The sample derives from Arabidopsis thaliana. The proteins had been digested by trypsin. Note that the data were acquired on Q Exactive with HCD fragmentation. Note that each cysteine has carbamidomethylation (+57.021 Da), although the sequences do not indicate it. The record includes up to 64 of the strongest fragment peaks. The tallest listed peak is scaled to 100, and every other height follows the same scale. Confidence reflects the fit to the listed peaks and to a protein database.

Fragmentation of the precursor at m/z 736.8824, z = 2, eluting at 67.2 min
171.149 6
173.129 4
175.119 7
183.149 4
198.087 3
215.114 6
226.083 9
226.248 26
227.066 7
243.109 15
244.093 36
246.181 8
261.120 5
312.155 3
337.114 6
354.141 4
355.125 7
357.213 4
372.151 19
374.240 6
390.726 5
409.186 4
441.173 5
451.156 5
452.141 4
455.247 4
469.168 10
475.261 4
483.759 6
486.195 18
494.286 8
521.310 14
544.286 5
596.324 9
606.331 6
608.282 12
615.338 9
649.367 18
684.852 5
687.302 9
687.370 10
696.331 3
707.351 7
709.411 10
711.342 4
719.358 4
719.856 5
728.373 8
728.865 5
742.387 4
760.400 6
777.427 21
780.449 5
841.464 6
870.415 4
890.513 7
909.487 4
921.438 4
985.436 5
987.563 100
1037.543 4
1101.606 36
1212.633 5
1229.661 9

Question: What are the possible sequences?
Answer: DQQNPIQQFQVK (confidence 99%)

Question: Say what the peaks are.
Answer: {"int(QN-28)": 215.114, "b2-18": 226.083, "b2-17": 227.066, "int(QN)": 243.109, "b2": 244.093, "y2": 246.181, "b3-18": 354.141, "b3-17": 355.125, "y3-17": 357.213, "b3": 372.151, "y3": 374.240, "b4-17": 469.168, "b4": 486.195, "y8^2": 494.286, "y4": 521.310, "y10^2": 615.338, "y5": 649.367, "b6": 696.331, "precursor-17^2": 728.373, "int(PIQQFQ)": 742.387, "y6-17": 760.400, "y6": 777.427, "y7": 890.513, "y8": 987.563, "y9": 1101.606, "y10-17": 1212.633, "y10": 1229.661}

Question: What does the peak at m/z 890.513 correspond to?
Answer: The ion y7 accounts for m/z 890.513: the last 7 residues (IQQFQVK), charge 1+.